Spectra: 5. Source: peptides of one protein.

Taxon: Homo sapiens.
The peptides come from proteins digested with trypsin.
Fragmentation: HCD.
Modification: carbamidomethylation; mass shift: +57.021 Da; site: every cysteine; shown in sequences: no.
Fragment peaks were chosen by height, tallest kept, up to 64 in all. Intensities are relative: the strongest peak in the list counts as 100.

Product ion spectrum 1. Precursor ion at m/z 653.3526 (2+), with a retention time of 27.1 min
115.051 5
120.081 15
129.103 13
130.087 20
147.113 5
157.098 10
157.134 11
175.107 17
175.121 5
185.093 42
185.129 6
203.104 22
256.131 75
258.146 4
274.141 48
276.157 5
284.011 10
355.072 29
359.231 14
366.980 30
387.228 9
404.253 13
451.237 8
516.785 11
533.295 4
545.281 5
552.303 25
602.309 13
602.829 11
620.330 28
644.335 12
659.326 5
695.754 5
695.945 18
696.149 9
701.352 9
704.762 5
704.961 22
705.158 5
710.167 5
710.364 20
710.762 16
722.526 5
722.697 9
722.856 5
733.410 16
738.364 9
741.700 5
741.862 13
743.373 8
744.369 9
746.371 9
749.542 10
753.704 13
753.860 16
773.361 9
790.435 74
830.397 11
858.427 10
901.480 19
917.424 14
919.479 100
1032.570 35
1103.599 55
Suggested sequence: TTAIQ[Deamidated]GISEKEK
Confidence in the match: near certain, 99%
Runners-up: none
Annotation:
m/z 129.103: y(1)-18
m/z 130.087: y(1)-17
m/z 147.113: y(1)
m/z 157.134: AI-28 internal
m/z 175.107: a(2)
m/z 185.093: b(2)-18
m/z 185.129: AI internal
m/z 203.104: b(2)
m/z 256.131: b(3)-18
m/z 258.146: y(2)-18
m/z 274.141: b(3)
m/z 276.157: y(2)
m/z 359.231: a(4)
m/z 387.228: b(4)
m/z 404.253: y(3)
m/z 451.237: y(8)-18^2
m/z 516.785: y(9)^2
m/z 533.295: y(4)
m/z 552.303: y(10)^2
m/z 602.829: y(11)^2
m/z 620.330: y(5)
m/z 733.410: y(6)
m/z 790.435: y(7)
m/z 919.479: y(8)
m/z 1032.570: y(9)
m/z 1103.599: y(10)

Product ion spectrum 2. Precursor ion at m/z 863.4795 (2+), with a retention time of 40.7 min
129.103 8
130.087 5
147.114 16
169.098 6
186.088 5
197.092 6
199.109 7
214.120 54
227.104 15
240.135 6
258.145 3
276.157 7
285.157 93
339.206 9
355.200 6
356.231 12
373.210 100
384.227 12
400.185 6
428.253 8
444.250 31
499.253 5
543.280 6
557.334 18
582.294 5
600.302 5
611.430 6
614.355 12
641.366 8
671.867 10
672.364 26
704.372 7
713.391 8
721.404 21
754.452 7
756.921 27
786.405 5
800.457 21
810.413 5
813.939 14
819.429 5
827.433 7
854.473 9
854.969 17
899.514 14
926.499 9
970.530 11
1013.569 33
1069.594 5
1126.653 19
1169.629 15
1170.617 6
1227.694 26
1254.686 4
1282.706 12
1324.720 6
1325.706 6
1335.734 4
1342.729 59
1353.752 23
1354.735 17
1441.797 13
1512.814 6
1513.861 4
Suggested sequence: VNAVDTLNVKDIAPEK
Confidence in the match: near certain, 99%
Runners-up: none
Annotation:
m/z 129.103: y(1)-18
m/z 130.087: y(1)-17
m/z 147.114: y(1)
m/z 169.098: AP internal
m/z 186.088: NA internal
m/z 197.092: b(2)-17
m/z 199.109: PE-28 internal
m/z 214.120: b(2)
m/z 227.104: PE internal
m/z 258.145: y(2)-18
m/z 276.157: y(2)
m/z 285.157: b(3)
m/z 355.200: y(3)-18
m/z 356.231: a(4)
m/z 373.210: y(3)
m/z 384.227: b(4)
m/z 400.185: NAVD internal
m/z 428.253: TLNV internal
m/z 444.250: y(4)
m/z 499.253: b(5)
m/z 557.334: y(5)
m/z 582.294: b(6)-18
m/z 600.302: b(6)
m/z 614.355: y(11)^2
m/z 671.867: y(12)^2
m/z 672.364: y(6)
m/z 713.391: b(7)
m/z 721.404: y(13)^2
m/z 756.921: y(14)^2
m/z 800.457: y(7)
m/z 810.413: b(8)-17
m/z 813.939: y(15)^2
m/z 827.433: b(8)
m/z 854.473: precursor-18^2
m/z 854.969: precursor-17^2
m/z 926.499: b(9)
m/z 1013.569: y(9)
m/z 1126.653: y(10)
m/z 1169.629: b(11)
m/z 1227.694: y(11)
m/z 1282.706: b(12)
m/z 1324.720: y(12)-18
m/z 1325.706: y(12)-17
m/z 1335.734: b(13)-18
m/z 1342.729: y(12)
m/z 1353.752: b(13)
m/z 1441.797: y(13)

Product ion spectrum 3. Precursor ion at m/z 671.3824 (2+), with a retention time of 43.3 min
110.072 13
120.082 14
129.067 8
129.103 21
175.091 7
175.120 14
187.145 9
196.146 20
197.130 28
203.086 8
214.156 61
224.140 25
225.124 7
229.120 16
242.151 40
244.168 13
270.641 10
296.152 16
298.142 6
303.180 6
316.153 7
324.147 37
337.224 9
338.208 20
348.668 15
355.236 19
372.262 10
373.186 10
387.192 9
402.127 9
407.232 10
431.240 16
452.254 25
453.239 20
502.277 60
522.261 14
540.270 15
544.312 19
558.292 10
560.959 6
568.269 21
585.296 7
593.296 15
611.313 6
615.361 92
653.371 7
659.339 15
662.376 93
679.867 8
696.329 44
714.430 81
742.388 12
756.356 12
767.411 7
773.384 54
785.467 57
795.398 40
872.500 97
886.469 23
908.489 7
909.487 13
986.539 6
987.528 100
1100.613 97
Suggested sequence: QLLN[Deamidated]SAVIAQQR
Confidence in the match: near certain, 99%
Runners-up: none
Annotation:
m/z 175.120: y(1)
m/z 214.156: a(2)
m/z 224.140: b(2)-18
m/z 225.124: b(2)-17
m/z 229.120: LN[Deamidated] internal
m/z 242.151: b(2)
m/z 298.142: LN[Deamidated]S-18 internal
m/z 303.180: y(2)
m/z 316.153: LN[Deamidated]S internal
m/z 337.224: b(3)-18
m/z 338.208: b(3)-17
m/z 355.236: b(3)
m/z 387.192: LN[Deamidated]SA internal
m/z 431.240: y(3)
m/z 452.254: b(4)-18
m/z 453.239: b(4)-17
m/z 502.277: y(4)
m/z 540.270: b(5)-17
m/z 611.313: b(6)-17
m/z 615.361: y(5)
m/z 662.376: precursor-18^2
m/z 714.430: y(6)
m/z 785.467: y(7)
m/z 872.500: y(8)
m/z 987.528: y(9)
m/z 1100.613: y(10)

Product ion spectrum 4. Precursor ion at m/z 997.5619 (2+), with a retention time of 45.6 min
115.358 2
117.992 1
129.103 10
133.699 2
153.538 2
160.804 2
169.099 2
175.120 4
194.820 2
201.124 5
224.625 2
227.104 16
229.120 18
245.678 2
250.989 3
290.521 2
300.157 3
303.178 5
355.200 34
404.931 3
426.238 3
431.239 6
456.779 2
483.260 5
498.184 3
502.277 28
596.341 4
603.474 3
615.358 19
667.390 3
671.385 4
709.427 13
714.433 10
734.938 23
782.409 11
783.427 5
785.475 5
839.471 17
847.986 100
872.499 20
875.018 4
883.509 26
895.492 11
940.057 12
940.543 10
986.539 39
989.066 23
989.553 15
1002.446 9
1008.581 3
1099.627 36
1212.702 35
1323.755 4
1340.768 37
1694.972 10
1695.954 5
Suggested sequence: DIAPEKQLLNSAVIAQQR
Confidence in the match: near certain, 99%
Runners-up: none
Annotation:
m/z 169.099: AP internal
m/z 175.120: y(1)
m/z 201.124: a(2)
m/z 227.104: PE internal
m/z 229.120: b(2)
m/z 300.157: b(3)
m/z 303.178: y(2)
m/z 355.200: PEK internal
m/z 426.238: APEK internal
m/z 431.239: y(3)
m/z 483.260: PEKQ internal
m/z 502.277: y(4)
m/z 596.341: PEKQL internal
m/z 615.358: y(5)
m/z 709.427: PEKQLL internal
m/z 714.433: y(6)
m/z 734.938: y(13)^2
m/z 782.409: b(7)
m/z 785.475: y(7)
m/z 839.471: y(15)-17^2
m/z 847.986: y(15)^2
m/z 872.499: y(8)
m/z 883.509: y(16)^2
m/z 895.492: b(8)
m/z 940.057: y(17)^2
m/z 986.539: y(9)
m/z 1008.581: b(9)
m/z 1099.627: y(10)
m/z 1212.702: y(11)
m/z 1323.755: y(12)-17
m/z 1340.768: y(12)
m/z 1694.972: y(15)

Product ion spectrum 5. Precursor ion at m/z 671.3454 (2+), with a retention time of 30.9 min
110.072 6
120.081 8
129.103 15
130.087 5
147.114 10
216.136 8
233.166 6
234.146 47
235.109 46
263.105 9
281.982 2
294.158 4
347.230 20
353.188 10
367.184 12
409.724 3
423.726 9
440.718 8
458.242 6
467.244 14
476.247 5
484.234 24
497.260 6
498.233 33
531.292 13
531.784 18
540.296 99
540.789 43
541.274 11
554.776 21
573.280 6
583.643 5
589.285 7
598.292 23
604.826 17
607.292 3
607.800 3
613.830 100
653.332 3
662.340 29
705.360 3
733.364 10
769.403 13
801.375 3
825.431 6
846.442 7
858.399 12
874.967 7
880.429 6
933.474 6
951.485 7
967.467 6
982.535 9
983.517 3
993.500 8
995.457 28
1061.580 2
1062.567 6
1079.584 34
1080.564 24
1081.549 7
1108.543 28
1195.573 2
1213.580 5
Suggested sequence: DFPGRPMGHLSK
Confidence in the match: near certain, 99%
Runners-up: none
Annotation:
m/z 110.072: immonium H
m/z 120.081: immonium F
m/z 129.103: y(1)-18
m/z 130.087: y(1)-17
m/z 147.114: y(1)
m/z 216.136: y(2)-18
m/z 234.146: y(2)
m/z 235.109: a(2)
m/z 263.105: b(2)
m/z 347.230: y(3)
m/z 498.233: b(9)^2
m/z 531.292: y(10)-18^2
m/z 531.784: y(10)-17^2
m/z 540.296: y(10)^2
m/z 554.776: b(10)^2
m/z 573.280: b(5)
m/z 589.285: b(11)-18^2
m/z 598.292: b(11)^2
m/z 604.826: y(11)-18^2
m/z 613.830: y(11)^2
m/z 662.340: precursor-18^2
m/z 769.403: y(7)
m/z 801.375: b(7)
m/z 858.399: b(8)
m/z 967.467: a(9)
m/z 982.535: y(9)
m/z 995.457: b(9)
m/z 1061.580: y(10)-18
m/z 1062.567: y(10)-17
m/z 1079.584: y(10)
m/z 1108.543: b(10)
m/z 1195.573: b(11)

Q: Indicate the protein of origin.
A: Rho GTPase-activating protein 7 (DLC1, Q96QB1).